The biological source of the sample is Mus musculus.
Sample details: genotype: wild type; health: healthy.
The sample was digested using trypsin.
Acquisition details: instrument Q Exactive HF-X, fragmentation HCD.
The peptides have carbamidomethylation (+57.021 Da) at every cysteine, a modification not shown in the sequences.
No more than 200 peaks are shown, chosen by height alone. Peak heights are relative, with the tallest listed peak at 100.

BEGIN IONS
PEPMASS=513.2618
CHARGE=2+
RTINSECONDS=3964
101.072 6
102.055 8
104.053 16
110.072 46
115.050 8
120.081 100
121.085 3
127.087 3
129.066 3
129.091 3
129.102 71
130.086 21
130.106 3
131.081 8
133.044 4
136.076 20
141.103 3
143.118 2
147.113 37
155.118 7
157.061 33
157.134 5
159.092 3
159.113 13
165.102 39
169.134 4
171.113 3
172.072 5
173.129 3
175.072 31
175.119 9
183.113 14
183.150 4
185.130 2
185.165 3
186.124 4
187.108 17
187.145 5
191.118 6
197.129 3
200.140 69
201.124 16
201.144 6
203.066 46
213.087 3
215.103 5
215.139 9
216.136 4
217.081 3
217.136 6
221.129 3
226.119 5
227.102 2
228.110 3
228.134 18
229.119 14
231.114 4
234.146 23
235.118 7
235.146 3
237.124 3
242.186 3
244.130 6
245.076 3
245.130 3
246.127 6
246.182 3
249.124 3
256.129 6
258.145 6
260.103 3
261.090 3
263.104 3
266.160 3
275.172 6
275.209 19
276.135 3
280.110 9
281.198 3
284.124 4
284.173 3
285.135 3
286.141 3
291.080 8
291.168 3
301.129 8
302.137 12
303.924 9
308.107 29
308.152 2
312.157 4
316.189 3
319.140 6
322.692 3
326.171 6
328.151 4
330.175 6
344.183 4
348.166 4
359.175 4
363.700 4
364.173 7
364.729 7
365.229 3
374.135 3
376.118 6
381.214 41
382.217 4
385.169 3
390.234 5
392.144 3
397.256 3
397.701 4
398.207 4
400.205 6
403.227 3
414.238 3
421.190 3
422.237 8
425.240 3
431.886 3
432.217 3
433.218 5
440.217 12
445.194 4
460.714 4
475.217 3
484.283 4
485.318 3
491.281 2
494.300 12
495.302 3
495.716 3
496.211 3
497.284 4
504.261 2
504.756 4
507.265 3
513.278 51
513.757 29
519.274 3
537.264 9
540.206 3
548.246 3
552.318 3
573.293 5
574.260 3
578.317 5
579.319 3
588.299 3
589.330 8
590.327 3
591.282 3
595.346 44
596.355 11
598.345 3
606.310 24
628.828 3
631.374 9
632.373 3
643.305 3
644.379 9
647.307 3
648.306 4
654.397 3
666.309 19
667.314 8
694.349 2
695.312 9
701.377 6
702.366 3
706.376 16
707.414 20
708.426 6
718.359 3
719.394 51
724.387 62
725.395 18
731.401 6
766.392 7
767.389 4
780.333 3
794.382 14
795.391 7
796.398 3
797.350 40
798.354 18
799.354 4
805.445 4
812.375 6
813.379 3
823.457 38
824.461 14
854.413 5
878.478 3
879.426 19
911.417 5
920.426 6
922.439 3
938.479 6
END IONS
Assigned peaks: 102.055 imm(E); 120.081 imm(F); 121.085 imm(F) iso1; 129.102 y1-H2O; 130.086 y1-NH3; 130.106 y1-H2O iso1; 147.113 y1; 175.072 a2; 203.066 b2; 216.136 y2-H2O; 234.146 y2; 284.124 b3-H2O; 302.137 b3; 326.171 internal-ETI-H2O; 344.183 internal-ETI; 381.214 y3; 382.217 y3 iso1; 403.227 y7-H2O²⁺; 445.194 internal-DVET; 494.300 y4; 495.302 y4 iso1; 504.261 precursor-H2O²⁺; 578.317 y5-NH3; 579.319 y5-NH3 iso1; 595.346 y5; 596.355 y5 iso1; 706.376 y6-H2O; 724.387 y6; 725.395 y6 iso1; 805.445 y7-H2O; 823.457 y7; 824.461 y7 iso1; 938.479 y8
Assignment: SDVETIFSK [near certain]
Elemental formula: C45H72N10O17
Mass error: +1.3 ppm
Matched intensity: 34%
Bonds covered: 8 of 8
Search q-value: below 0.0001
Neutral mass: 1024.509 Da
Order not shown by the fragments: none
Looks chimeric with: NLMEDFQK (2+, m/z 512.74): 228.134 b2; 275.172 y2; 359.175 b3; 422.237 y3; 537.264 y4; 666.309 y5; 797.350 y6